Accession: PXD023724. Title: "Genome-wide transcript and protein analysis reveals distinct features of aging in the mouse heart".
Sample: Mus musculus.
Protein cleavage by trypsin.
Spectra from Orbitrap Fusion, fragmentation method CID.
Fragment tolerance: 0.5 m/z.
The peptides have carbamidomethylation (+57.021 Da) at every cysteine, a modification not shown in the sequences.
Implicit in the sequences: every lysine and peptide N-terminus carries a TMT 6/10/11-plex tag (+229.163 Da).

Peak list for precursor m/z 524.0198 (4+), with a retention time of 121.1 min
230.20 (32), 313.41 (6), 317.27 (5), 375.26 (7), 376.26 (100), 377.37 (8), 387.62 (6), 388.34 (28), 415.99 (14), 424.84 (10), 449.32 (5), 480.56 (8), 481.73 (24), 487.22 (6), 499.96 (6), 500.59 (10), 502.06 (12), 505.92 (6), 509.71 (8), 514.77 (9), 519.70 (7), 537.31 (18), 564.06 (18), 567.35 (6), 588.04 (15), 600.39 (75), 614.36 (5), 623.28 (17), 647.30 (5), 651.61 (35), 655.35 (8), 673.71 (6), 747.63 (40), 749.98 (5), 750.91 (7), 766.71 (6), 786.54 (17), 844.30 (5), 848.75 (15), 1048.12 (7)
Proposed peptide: SAPDFTATAVVDGAFK, carrying a calcium ion in place of two protons (+37.947 Da) at an undetermined site
Probability correct: 0.90
Annotated peaks: 317.27 b(1)+ | 376.26 y(1)+ | 377.37 y(1)+ isotope | 388.34 b(2)+ | 424.84 b(6)++ | 502.06 y(7)++ or b(8)-H2O++ | 519.70 precursor-H2O++++ | 537.31 y(8)++ or b(9)-H2O++ | 588.04 y(9)++ | 600.39 b(4)+ | 623.28 y(10)++ | 651.61 y(4)+ | 747.63 y(12)++ or b(5)+ | 848.75 b(6)+